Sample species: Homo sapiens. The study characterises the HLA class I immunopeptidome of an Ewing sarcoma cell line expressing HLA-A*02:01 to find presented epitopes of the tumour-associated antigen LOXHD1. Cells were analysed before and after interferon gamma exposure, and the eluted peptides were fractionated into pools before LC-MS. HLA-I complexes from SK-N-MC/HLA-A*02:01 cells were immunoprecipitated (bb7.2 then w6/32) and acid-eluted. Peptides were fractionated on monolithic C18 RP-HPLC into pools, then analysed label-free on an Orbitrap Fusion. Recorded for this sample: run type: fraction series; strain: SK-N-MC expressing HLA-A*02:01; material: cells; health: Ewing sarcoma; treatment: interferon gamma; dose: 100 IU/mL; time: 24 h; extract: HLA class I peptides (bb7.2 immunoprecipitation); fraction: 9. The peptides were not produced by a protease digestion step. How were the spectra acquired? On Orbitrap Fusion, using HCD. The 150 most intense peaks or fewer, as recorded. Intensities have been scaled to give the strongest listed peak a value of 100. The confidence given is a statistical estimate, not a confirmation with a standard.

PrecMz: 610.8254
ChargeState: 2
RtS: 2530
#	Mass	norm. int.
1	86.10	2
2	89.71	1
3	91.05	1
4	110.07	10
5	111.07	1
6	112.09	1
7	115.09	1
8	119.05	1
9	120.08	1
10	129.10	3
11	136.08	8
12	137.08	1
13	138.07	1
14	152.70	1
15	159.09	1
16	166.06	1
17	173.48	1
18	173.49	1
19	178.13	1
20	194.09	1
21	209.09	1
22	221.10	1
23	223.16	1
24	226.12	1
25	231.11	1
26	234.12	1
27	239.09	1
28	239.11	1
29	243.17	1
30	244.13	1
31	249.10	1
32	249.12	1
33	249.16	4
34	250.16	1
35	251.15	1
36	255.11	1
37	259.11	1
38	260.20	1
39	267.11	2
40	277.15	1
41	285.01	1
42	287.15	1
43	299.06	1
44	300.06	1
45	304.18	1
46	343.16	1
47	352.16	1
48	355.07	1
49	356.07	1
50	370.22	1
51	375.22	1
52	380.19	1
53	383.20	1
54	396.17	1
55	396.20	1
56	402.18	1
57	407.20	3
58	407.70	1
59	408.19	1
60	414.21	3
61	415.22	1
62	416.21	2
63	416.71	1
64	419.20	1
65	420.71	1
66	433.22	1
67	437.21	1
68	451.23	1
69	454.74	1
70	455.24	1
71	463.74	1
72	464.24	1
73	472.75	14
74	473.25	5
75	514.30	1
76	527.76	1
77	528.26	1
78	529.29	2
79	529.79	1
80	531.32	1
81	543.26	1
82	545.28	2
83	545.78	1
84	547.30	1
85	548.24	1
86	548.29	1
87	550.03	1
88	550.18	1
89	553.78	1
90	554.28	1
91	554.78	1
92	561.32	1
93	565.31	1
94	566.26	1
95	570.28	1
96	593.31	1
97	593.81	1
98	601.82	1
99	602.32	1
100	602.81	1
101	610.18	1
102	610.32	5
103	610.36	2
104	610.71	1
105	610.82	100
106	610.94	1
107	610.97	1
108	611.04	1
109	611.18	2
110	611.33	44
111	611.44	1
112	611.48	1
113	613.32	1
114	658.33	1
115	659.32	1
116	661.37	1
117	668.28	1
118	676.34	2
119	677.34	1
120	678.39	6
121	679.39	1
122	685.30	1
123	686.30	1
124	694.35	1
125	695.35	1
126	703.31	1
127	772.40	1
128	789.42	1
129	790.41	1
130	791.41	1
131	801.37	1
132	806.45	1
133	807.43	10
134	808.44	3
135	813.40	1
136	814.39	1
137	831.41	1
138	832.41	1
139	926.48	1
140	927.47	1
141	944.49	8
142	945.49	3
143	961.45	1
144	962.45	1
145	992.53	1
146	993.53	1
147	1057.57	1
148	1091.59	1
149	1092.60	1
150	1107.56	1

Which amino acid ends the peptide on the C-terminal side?
Residue: leucine or isoleucine (L/I).

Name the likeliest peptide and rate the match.
YLHEFRDKL [confident]

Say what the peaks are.
86.10	imm. L/I
110.07	imm. H
111.07	imm. H isotope
112.09	imm. R-NH3
120.08	imm. F
136.08	imm. Y
137.08	imm. Y isotope
223.16	internal-LH-CO
239.11	internal-HE-CO
243.17	y(2)-NH3
244.13	internal-DK
249.10	internal-HE-H2O
249.16	a(2)
250.16	a(2) isotope
251.15	internal-LH
260.20	y(2)
267.11	internal-HE
277.15	b(2)
304.18	internal-FR
375.22	y(3)
380.19	internal-LHE
396.20	b(3)-H2O
414.21	b(3)
415.22	b(3) isotope
419.20	internal-FRD
433.22	internal-EFR
463.74	y(7)-H2O(2+)
464.24	y(7)-NH3(2+)
472.75	y(7)(2+)
473.25	y(7)(2+) isotope
514.30	y(4)-NH3
529.29	y(8)(2+)
529.79	y(8)(2+) isotope
531.32	y(4)
543.26	b(4)
545.28	b(8)(2+)
545.78	b(8)(2+) isotope
547.30	internal-FRDK
548.24	internal-EFRD
570.28	internal-HEFR
601.82	p-H2O(2+)
602.32	p-NH3(2+)
602.81	p-NH3(2+) isotope
610.82	p(2+)
661.37	y(5)-NH3
678.39	y(5)
679.39	y(5) isotope
789.42	y(6)-H2O
790.41	y(6)-NH3
791.41	y(6)-NH3 isotope
807.43	y(6)
808.44	y(6) isotope
926.48	y(7)-H2O
927.47	y(7)-NH3
944.49	y(7)
945.49	y(7) isotope
961.45	b(7)
962.45	b(7) isotope
1057.57	y(8)

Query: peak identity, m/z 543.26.
m/z 543.26 is b(4): the first 4 residues (YLHE), charge 1+.